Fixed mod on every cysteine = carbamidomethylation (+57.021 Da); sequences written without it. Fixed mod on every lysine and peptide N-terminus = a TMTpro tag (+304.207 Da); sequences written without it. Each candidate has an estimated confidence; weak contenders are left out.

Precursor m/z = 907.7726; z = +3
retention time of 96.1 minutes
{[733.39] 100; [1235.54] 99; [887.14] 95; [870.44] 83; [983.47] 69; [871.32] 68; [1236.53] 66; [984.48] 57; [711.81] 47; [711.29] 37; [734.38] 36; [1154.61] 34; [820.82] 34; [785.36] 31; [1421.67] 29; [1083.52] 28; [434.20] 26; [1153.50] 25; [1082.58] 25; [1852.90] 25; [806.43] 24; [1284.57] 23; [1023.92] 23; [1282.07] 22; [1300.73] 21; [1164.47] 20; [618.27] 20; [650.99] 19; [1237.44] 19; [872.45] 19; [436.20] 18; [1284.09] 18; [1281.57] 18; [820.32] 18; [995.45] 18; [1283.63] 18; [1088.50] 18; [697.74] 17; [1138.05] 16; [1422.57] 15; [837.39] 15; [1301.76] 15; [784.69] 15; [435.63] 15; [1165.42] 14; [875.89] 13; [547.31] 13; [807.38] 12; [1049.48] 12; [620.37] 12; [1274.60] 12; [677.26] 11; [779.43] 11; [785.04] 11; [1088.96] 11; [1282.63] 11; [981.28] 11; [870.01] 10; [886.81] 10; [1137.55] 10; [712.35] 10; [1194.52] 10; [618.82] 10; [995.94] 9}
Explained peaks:
* 547.31 = y(4)+
* 733.39 = y(6)+
* 870.44 = y(7)+
* 435.63 = y(7)++
* 983.47 = y(8)+
* 1082.58 = y(9)+
* 1153.50 = y(10)+
* 1300.73 = y(11)+
* 650.99 = y(11)++
* 779.43 = y(13)++
* 837.39 = y(14)++
* 434.20 = b(1)+
* 620.37 = b(2)+
* 677.26 = b(3)+
* 806.43 = b(4)+
* 1049.48 = b(6)+
* 1164.47 = b(7)+
* 1235.54 = b(8)+
* 1421.67 = b(9)+
* 711.29 = b(9)++
* 785.04 = b(10)++
* 820.82 = b(11)++
* 870.01 = b(12)++
* 995.45 = b(14)++
* 1023.92 = b(15)++
* 1088.50 = b(16)++
* 1137.55 = b(17)++
* 1194.52 = b(18)++
* 1283.63 = y(11)-NH3+
* 734.38 = y(6)+ isotope
* 807.38 = b(4)+ isotope
* 1165.42 = b(7)+ isotope
* 1236.53 = b(8)+ isotope
* 1301.76 = y(11)+ isotope
* 1422.57 = b(9)+ isotope
Sequences that fit:
1) EWGEQDDAWFAVLHGEVLCR: 99%
Molecular formula: C116[13C]7H178N30[15N]2O36S | Theoretical neutral mass: 2720.2978 Da | Precursor error: -0.7 ppm | Share of listed intensity explained: 58% | Bond coverage: 17 of 19 | Protein match: Methyltransferase type 11 (KY5_6856c, A0A291QK73) | Residues: 249-268 | Residues the ladder does not order: Q5-D6, C19-R20

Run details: Sample source (organism): Streptomyces formicae. Conditions of this sample: material: whole-cell biomass; medium: SFM agar; time: 5 days growth. The digesting enzyme was trypsin. Instrument: Orbitrap Eclipse (fragmentation by CID). Fragment masses are of low resolution, good to about 0.5 m/z.